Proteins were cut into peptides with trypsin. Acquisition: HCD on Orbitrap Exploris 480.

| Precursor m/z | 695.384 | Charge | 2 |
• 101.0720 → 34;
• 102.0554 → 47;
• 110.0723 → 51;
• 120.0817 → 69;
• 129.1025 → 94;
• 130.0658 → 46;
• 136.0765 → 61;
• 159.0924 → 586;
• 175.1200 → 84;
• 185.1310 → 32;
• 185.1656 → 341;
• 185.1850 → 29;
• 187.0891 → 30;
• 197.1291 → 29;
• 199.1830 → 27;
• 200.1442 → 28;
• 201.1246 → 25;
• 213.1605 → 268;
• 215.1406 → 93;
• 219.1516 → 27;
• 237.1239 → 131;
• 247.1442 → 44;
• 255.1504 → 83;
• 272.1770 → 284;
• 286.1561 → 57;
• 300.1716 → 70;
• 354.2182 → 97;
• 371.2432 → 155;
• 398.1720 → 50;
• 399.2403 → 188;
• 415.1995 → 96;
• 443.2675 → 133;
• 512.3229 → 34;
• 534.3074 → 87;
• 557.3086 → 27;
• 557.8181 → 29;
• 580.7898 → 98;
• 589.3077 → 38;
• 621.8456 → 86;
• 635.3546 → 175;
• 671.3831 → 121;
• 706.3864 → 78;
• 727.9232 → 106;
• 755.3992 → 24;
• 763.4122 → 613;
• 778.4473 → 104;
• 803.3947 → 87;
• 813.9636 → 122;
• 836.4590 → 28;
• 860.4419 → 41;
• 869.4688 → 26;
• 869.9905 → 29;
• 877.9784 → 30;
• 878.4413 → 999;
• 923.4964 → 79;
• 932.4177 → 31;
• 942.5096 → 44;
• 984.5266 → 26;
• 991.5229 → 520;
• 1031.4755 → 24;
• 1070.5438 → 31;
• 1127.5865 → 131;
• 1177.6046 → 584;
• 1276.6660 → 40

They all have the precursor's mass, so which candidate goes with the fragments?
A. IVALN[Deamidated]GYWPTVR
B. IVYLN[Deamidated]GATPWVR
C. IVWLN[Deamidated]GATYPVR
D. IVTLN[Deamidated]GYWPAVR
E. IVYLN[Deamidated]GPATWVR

Answer C: IVWLN[Deamidated]GATYPVR. Matched b and y ions: 6 for A, 6 for B, 15 for C, 5 for D and 5 for E.

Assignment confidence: very high
Peak identities:
136.0765 → imm(Y)
159.0924 → imm(W)
175.1200 → y1
185.1656 → a2
197.1291 → int. PV
213.1605 → b2
272.1770 → int. WL-CO
286.1561 → int. VW
300.1716 → int. WL
354.2182 → y3-NH3
371.2432 → y3
399.2403 → b3
415.1995 → int. WLN[Deamidated]
512.3229 → b4
534.3074 → y4
580.7898 → y10-NH3++
589.3077 → y10++
635.3546 → y5
706.3864 → y6
755.3992 → b7
763.4122 → y7
860.4419 → y8-H2O
878.4413 → y8
991.5229 → y9
1177.6046 → y10
1276.6660 → y11